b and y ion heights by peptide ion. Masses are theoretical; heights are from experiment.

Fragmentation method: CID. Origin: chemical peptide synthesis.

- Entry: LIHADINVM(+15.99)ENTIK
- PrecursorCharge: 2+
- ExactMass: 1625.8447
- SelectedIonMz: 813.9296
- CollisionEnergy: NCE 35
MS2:
mz 260.197 intensity 3 [y2+]
mz 361.245 intensity 13 [y3+]
mz 364.234 intensity 107 [b3+]
mz 389.216 intensity 2 [b7++]
mz 435.271 intensity 54 [b4+]
mz 475.287 intensity 32 [y4+]
mz 512.268 intensity 6 [b9++]
mz 539.284 intensity 13 [y9++]
mz 550.298 intensity 102 [b5+]
mz 576.790 intensity 8 [b10++]
mz 596.798 intensity 6 [y10++]
mz 604.330 intensity 40 [y5+]
mz 632.316 intensity 24 [y11++]
mz 663.382 intensity 143 [b6+]
mz 684.335 intensity 20 [b12++]
mz 700.846 intensity 1000 [y12++]
mz 751.365 intensity 94 [y6+]
mz 757.388 intensity 51 [y13++]
mz 777.425 intensity 54 [b7+]
mz 850.434 intensity 43 [y7+]
mz 876.494 intensity 86 [b8+]
mz 964.477 intensity 200 [y8+]
mz 1023.529 intensity 27 [b9+]
mz 1077.561 intensity 94 [y9+]
mz 1152.572 intensity 30 [b10+]
mz 1192.588 intensity 184 [y10+]
mz 1263.625 intensity 220 [y11+]
mz 1266.615 intensity 15 [b11+]
mz 1367.662 intensity 11 [b12+]
mz 1400.684 intensity 25 [y12+]
mz 1480.746 intensity 33 [b13+]
mz 1513.768 intensity 2 [y13+]
END

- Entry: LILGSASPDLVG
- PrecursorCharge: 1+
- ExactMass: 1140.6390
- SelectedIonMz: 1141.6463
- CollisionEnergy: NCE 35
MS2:
mz 340.259 intensity 1 [b3+]
mz 397.281 intensity 17 [b4+]
mz 403.219 intensity 1 [y4+]
mz 484.313 intensity 19 [b5+]
mz 500.271 intensity 93 [y5+]
mz 555.350 intensity 17 [b6+]
mz 587.304 intensity 83 [y6+]
mz 642.382 intensity 118 [b7+]
mz 658.341 intensity 21 [y7+]
mz 739.435 intensity 13 [b8+]
mz 745.373 intensity 18 [y8+]
mz 802.394 intensity 93 [y9+]
mz 854.462 intensity 100 [b9+]
mz 915.478 intensity 168 [y10+]
mz 967.546 intensity 309 [b10+]
mz 1028.562 intensity 6 [y11+]
mz 1066.614 intensity 1000 [b11+]
END

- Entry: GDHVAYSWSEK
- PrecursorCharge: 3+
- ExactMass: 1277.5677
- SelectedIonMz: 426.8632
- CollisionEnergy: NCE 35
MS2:
mz 147.113 intensity 47 [y1+]
mz 173.056 intensity 14 [b2+]
mz 182.097 intensity 9 [y3++]
mz 205.095 intensity 2 [b4++]
mz 240.614 intensity 67 [b5++]
mz 275.137 intensity 307 [y4++]
mz 276.155 intensity 43 [y2+]
mz 310.115 intensity 126 [b3+]
mz 318.653 intensity 524 [y5++]
mz 322.145 intensity 578 [b6++]
mz 363.187 intensity 1000 [y3+]
mz 365.661 intensity 348 [b7++]
mz 400.185 intensity 296 [y6++]
mz 409.183 intensity 331 [b4+]
mz 435.703 intensity 244 [y7++]
mz 458.701 intensity 292 [b8++]
mz 480.220 intensity 400 [b5+]
mz 485.237 intensity 26 [y8++]
mz 502.217 intensity 79 [b9++]
mz 549.267 intensity 829 [y4+]
mz 553.767 intensity 48 [y9++]
mz 566.738 intensity 268 [b10++]
mz 611.280 intensity 11 [y10++]
mz 636.299 intensity 575 [y5+]
mz 643.283 intensity 393 [b6+]
mz 730.315 intensity 194 [b7+]
mz 799.362 intensity 62 [y6+]
mz 870.399 intensity 1 [y7+]
mz 916.395 intensity 5 [b8+]
mz 969.468 intensity 2 [y8+]
mz 1003.427 intensity 1 [b9+]
END

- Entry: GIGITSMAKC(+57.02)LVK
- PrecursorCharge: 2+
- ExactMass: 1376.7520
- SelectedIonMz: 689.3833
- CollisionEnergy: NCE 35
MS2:
mz 228.134 intensity 122 [b3+]
mz 246.181 intensity 80 [y2+]
mz 341.218 intensity 56 [b4+]
mz 359.265 intensity 55 [y3+]
mz 425.238 intensity 38 [y7++]
mz 430.239 intensity 12 [b9++]
mz 442.266 intensity 69 [b5+]
mz 468.754 intensity 51 [y8++]
mz 510.254 intensity 36 [b10++]
mz 519.278 intensity 496 [y9++]
mz 519.296 intensity 496 [y4+]
mz 529.298 intensity 26 [b6+]
mz 566.796 intensity 21 [b11++]
mz 575.820 intensity 109 [y10++]
mz 604.331 intensity 785 [y11++]
mz 616.331 intensity 58 [b12++]
mz 647.391 intensity 157 [y5+]
mz 660.873 intensity 130 [y12++]
mz 718.428 intensity 338 [y6+]
mz 731.376 intensity 73 [b8+]
mz 849.469 intensity 227 [y7+]
mz 859.471 intensity 64 [b9+]
mz 936.501 intensity 384 [y8+]
mz 1019.501 intensity 96 [b10+]
mz 1037.548 intensity 1000 [y9+]
mz 1132.585 intensity 156 [b11+]
mz 1150.632 intensity 14 [y10+]
mz 1207.654 intensity 82 [y11+]
mz 1231.654 intensity 538 [b12+]
END

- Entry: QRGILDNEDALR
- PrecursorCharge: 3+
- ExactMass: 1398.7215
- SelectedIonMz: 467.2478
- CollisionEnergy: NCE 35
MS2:
mz 143.087 intensity 2 [b2++]
mz 144.605 intensity 1 [y2++]
mz 175.119 intensity 43 [y1+]
mz 228.140 intensity 6 [b4++]
mz 237.637 intensity 8 [y4++]
mz 284.682 intensity 58 [b5++]
mz 285.167 intensity 58 [b2+]
mz 288.203 intensity 73 [y2+]
mz 302.158 intensity 8 [y5++]
mz 342.188 intensity 114 [b3+]
mz 342.195 intensity 114 [b6++]
mz 359.180 intensity 311 [y6++]
mz 359.240 intensity 311 [y3+]
mz 399.217 intensity 114 [b7++]
mz 416.693 intensity 70 [y7++]
mz 455.272 intensity 1000 [b4+]
mz 463.738 intensity 4 [b8++]
mz 474.267 intensity 496 [y4+]
mz 521.252 intensity 65 [b9++]
mz 556.770 intensity 28 [b10++]
mz 558.288 intensity 15 [y10++]
mz 568.357 intensity 110 [b5+]
mz 603.310 intensity 110 [y5+]
mz 613.312 intensity 21 [b11++]
mz 636.339 intensity 18 [y11++]
mz 683.383 intensity 101 [b6+]
mz 717.353 intensity 65 [y6+]
mz 797.426 intensity 23 [b7+]
mz 832.380 intensity 34 [y7+]
mz 926.469 intensity 2 [b8+]
mz 945.464 intensity 4 [y8+]
mz 1041.496 intensity 1 [b9+]
mz 1112.533 intensity 1 [b10+]
END

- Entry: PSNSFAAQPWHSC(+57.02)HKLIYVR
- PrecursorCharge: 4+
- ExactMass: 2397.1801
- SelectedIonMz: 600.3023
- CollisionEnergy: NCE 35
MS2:
mz 175.119 intensity 6 [y1+]
mz 185.092 intensity 17 [b2+]
mz 219.129 intensity 13 [y3++]
mz 264.509 intensity 5 [y6+++]
mz 274.187 intensity 15 [y2+]
mz 275.671 intensity 7 [y4++]
mz 299.135 intensity 27 [b3+]
mz 310.196 intensity 7 [y7+++]
mz 332.213 intensity 12 [y5++]
mz 363.539 intensity 11 [y8+++]
mz 386.167 intensity 31 [b4+]
mz 392.550 intensity 7 [y9+++]
mz 396.261 intensity 38 [y6++]
mz 437.251 intensity 45 [y3+]
mz 438.236 intensity 42 [y10+++]
mz 464.790 intensity 33 [y7++]
mz 500.263 intensity 47 [y11+++]
mz 533.235 intensity 513 [b5+]
mz 536.565 intensity 42 [b14+++]
mz 544.805 intensity 64 [y8++]
mz 550.335 intensity 118 [y4+]
mz 575.300 intensity 71 [y13+++]
mz 579.263 intensity 246 [b15+++]
mz 588.321 intensity 236 [y9++]
mz 604.273 intensity 45 [b6+]
mz 612.283 intensity 22 [b11++]
mz 616.958 intensity 70 [b16+++]
mz 622.658 intensity 124 [y15+++]
mz 654.653 intensity 25 [b17+++]
mz 655.799 intensity 20 [b12++]
mz 656.851 intensity 161 [y10++]
mz 663.419 intensity 156 [y5+]
mz 671.681 intensity 123 [y16+++]
mz 675.310 intensity 73 [b7+]
mz 709.007 intensity 17 [b18+++]
mz 738.706 intensity 243 [y18+++]
mz 749.890 intensity 115 [y11++]
mz 767.716 intensity 305 [y19+++]
mz 791.514 intensity 39 [y6+]
mz 798.417 intensity 1000 [y12++]
mz 803.368 intensity 63 [b8+]
mz 804.344 intensity 82 [b14++]
mz 862.446 intensity 16 [y13++]
mz 868.392 intensity 6 [b15++]
mz 897.965 intensity 36 [y14++]
mz 900.421 intensity 4 [b9+]
mz 924.934 intensity 16 [b16++]
mz 928.573 intensity 11 [y7+]
mz 933.483 intensity 74 [y15++]
mz 981.476 intensity 6 [b17++]
mz 1007.017 intensity 44 [y16++]
mz 1050.533 intensity 16 [y17++]
mz 1063.007 intensity 1 [b18++]
mz 1086.500 intensity 10 [b10+]
mz 1088.603 intensity 2 [y8+]
mz 1107.555 intensity 1 [y18++]
mz 1175.635 intensity 5 [y9+]
mz 1223.559 intensity 1 [b11+]
mz 1312.694 intensity 4 [y10+]
END

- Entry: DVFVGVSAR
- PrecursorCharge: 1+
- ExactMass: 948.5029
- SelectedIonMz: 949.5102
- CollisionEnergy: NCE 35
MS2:
mz 333.188 intensity 2 [y3+]
mz 362.171 intensity 32 [b3+]
mz 432.257 intensity 9 [y4+]
mz 461.239 intensity 12 [b4+]
mz 489.278 intensity 23 [y5+]
mz 518.261 intensity 66 [b5+]
mz 588.346 intensity 18 [y6+]
mz 617.329 intensity 29 [b6+]
mz 704.361 intensity 8 [b7+]
mz 735.415 intensity 45 [y7+]
mz 775.398 intensity 3 [b8+]
mz 834.483 intensity 1000 [y8+]
END

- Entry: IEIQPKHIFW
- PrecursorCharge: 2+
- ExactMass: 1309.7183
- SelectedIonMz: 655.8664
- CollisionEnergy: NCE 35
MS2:
mz 205.097 intensity 116 [y1+]
mz 243.134 intensity 253 [b2+]
mz 352.166 intensity 350 [y2+]
mz 355.216 intensity 18 [b6++]
mz 356.218 intensity 120 [b3+]
mz 414.232 intensity 20 [y6++]
mz 423.745 intensity 18 [b7++]
mz 465.250 intensity 41 [y3+]
mz 478.261 intensity 22 [y7++]
mz 480.287 intensity 254 [b8++]
mz 484.277 intensity 100 [b4+]
mz 534.803 intensity 344 [y8++]
mz 553.821 intensity 1000 [b9++]
mz 581.329 intensity 39 [b5+]
mz 599.324 intensity 82 [y9++]
mz 602.309 intensity 93 [y4+]
mz 709.424 intensity 31 [b6+]
mz 730.404 intensity 33 [y5+]
mz 827.456 intensity 717 [y6+]
mz 846.483 intensity 57 [b7+]
mz 955.515 intensity 67 [y7+]
mz 959.567 intensity 570 [b8+]
mz 1068.599 intensity 100 [y8+]
mz 1106.636 intensity 153 [b9+]
mz 1197.641 intensity 2 [y9+]
END